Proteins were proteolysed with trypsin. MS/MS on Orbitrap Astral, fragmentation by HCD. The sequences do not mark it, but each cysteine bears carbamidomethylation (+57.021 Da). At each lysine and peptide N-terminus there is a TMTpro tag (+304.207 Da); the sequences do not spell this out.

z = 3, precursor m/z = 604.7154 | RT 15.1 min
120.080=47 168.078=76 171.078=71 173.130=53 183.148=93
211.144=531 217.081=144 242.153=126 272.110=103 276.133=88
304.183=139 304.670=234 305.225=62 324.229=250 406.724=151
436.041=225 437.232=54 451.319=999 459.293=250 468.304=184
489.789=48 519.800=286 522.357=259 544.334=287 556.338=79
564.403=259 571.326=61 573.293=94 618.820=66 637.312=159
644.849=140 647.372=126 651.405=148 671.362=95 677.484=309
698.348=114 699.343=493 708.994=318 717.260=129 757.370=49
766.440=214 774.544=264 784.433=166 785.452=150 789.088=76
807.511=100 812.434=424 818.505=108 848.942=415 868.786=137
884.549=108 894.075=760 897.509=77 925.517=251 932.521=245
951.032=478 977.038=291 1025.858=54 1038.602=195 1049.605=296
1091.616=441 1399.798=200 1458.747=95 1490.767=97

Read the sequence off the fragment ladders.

Neutral precursor mass: 1811.124 Da, from m/z 604.7154 at charge 3+.

Stepping through the y ions from the C-terminus, beginning from water plus a proton (19.018):
y1 451.319: +432.301 = K(+304.21)
y2 564.403: +113.084 = L/I
y3 677.484: +113.081 = L/I
y4 774.544: +97.060 = P
Delta mass, final y ion to intact peptide (MH+): 1037.59 = an unassigned stretch

b series (read from the N-terminus; start 1.007, a proton):
b? 699.343: +698.336 = an unassigned stretch
b? 812.434: +113.091 = L/I
b? 925.517: +113.083 = L/I
b? 1038.602: +113.085 = L/I

Result: <gap 698.336>LLLPLLK, incomplete where a mass is shown. L = Leu or Ile.

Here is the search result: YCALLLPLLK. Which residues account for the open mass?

698.336 = [+304.2071]-YC[+57.0215]A (calculated 698.338)
Whole peptide: calculated 1811.124 Da, measured 1811.124.

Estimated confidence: 0.99
Ion assignments: 451.319 -> y1; 564.403 -> y2; 677.484 -> y3; 774.544 -> y4; 699.343 -> b3; 812.434 -> b4; 925.517 -> b5; 1038.602 -> b6; 671.362 -> a3; 784.433 -> a4; 324.229 -> LLP internal